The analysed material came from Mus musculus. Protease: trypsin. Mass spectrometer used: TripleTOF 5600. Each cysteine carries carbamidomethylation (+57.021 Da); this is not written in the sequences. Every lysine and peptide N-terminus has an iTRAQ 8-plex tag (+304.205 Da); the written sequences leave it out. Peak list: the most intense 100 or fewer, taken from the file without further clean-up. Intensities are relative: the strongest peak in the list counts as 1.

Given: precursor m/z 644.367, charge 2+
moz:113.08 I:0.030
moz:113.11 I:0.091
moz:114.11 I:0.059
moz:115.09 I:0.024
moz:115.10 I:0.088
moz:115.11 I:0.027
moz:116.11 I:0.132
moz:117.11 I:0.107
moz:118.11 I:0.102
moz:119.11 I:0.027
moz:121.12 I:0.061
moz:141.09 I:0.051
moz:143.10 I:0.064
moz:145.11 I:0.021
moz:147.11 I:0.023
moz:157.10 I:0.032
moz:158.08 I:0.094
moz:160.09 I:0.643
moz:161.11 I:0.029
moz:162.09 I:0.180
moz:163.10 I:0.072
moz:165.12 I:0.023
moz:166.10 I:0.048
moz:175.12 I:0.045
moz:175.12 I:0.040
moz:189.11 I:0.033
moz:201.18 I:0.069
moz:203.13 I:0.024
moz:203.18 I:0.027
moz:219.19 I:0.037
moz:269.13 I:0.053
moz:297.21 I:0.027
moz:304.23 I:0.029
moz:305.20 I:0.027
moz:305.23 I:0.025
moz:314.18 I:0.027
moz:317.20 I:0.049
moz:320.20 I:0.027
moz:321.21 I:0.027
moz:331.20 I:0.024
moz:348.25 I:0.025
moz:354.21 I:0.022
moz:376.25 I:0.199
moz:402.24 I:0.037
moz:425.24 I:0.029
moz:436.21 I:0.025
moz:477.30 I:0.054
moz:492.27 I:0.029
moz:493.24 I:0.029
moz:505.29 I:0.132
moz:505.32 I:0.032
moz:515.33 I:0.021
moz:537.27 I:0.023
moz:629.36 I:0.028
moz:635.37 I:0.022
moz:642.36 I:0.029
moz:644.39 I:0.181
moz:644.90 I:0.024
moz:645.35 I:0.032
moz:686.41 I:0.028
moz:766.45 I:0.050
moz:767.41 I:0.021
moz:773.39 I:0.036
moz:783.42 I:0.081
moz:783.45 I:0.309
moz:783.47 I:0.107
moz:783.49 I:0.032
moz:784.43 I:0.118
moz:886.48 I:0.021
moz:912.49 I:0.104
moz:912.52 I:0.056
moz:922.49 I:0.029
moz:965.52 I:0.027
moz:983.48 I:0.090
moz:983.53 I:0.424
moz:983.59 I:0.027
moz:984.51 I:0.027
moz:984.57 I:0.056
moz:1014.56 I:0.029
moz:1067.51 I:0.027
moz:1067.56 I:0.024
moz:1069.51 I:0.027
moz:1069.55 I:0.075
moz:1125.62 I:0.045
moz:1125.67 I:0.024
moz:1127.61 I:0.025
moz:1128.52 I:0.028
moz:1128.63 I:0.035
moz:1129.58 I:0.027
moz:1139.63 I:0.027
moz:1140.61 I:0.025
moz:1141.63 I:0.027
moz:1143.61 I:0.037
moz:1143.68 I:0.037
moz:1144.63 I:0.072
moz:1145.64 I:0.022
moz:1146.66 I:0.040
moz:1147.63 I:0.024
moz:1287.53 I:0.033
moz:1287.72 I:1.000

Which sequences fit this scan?
1) AEPGNLAGVR - high

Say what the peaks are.
reporter ion 113.11
reporter ion 114.11
reporter ion 115.10
reporter ion 115.11
reporter ion 116.11
reporter ion 117.11
reporter ion 118.11
reporter ion 119.11
reporter ion 121.12
y1 175.12
y3-NH3 314.18
y3 331.20
a1 348.25
b1 376.25
y4 402.24
a2 477.30
b2 505.29
y5 515.33
y6 629.36
parent-H2O^2 635.37
b5 773.39
y8 783.45
b6 886.48
y9 912.49
b8 1014.56
parent 1287.72

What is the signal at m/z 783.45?
You are looking at y8 at m/z 783.45, which corresponds to the last 8 residues (PGNLAGVR), charge 1+.

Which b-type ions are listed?
b1, b2, b5, b6 and b8.

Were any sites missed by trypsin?
It has none.